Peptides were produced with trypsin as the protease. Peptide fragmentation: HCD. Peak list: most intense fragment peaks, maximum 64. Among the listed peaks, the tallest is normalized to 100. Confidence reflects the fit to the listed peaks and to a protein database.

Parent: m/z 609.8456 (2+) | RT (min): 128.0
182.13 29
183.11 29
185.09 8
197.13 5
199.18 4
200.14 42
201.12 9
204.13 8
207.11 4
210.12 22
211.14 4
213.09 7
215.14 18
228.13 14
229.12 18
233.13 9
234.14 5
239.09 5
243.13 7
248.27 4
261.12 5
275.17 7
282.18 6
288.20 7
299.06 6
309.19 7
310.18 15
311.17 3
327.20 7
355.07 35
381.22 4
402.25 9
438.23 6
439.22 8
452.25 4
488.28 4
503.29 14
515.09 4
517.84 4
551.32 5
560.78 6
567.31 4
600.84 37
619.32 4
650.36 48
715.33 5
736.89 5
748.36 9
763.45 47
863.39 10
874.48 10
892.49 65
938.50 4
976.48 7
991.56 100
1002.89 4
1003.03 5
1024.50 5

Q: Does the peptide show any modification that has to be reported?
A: No, there is none to report.

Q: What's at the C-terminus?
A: R, arginine.

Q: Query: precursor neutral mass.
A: The calculation (m/z − 1.00728) × 2 returns 1217.677 Da.

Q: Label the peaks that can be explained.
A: 991.56: y8, 892.49: y7, 650.36: y5, 763.45: y6, 200.14: a2, 600.84: parent-H2O++, 210.12: b2-H2O, 229.12: internal-VE, 310.18: b3-NH3, 228.13: b2, 503.29: y4, 874.48: y7-H2O, 201.12: internal-VE-CO, 402.25: y3, 439.22: b4-NH3, 288.20: y2, 309.19: b3-H2O, 327.20: b3, 438.23: b4-H2O, 551.32: b5-H2O

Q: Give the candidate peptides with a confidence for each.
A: {"QVVELFTNIR": "almost certain, 99%"}
Looks chimeric with: ELLDEMAELR, 2+, precursor 609.81. Ions: 243.13: b2, 488.28: y4, 619.32: y5, 748.36: y6, 863.39: y7, 976.48: y8